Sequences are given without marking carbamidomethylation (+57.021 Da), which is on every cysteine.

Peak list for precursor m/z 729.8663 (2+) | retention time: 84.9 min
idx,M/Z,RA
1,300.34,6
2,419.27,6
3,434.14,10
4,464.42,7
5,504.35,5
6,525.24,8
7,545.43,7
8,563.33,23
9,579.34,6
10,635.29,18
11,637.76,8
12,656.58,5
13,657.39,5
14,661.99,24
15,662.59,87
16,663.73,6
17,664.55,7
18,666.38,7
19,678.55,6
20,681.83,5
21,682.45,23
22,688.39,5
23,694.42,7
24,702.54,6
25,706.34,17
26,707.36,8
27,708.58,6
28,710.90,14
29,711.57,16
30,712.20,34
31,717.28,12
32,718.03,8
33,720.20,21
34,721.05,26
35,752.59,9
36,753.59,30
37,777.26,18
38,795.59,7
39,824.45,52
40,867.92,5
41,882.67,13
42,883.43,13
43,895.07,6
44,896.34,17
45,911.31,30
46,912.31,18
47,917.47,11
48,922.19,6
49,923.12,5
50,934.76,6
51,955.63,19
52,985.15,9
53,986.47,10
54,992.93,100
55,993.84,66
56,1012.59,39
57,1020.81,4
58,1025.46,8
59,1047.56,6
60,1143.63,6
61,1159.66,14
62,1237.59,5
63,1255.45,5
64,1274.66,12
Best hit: IADFGMAALETEGK[Label:13C(6)] (confidence 99%)
Chemical formula: C57[13C]6H101N15O22S | Calculated monoisotopic mass: 1457.7168 Da | Precursor error: +0.9 ppm | Matched intensity: 30% | Backbone bonds with an ion: 7 of 13 | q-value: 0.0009 | Precursor neutral mass: 1457.718 Da | Order not shown by the fragments: I1-A2, L9-K14
Explained peaks:
* 824.45 = y8
* 1012.59 = y10
* 753.59 = y7
* 721.05 = precursor-H2O 2+
* 682.45 = y6
* 955.63 = y9
* 777.26 = b8
* 635.29 = b6
* 706.34 = b7
* 1159.66 = y11
* 1274.66 = y12
* 707.36 = b7 M+1
* 300.34 = b3
* 419.27 = a4
* 688.39 = b7-H2O
* 504.35 = b5

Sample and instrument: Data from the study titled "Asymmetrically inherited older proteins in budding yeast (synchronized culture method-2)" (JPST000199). Organism of origin: Saccharomyces cerevisiae. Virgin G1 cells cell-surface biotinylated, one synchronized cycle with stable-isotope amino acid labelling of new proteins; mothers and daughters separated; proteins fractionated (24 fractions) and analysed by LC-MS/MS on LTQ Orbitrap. Experimental condition: run type: fraction series; material: mother cells; time: one synchronized cell cycle from virgin G1 cells; fraction: 3. Cleavage enzyme: trypsin. The mass spectrometer was LTQ Orbitrap. Fragment masses are of low resolution, good to about 0.5 m/z.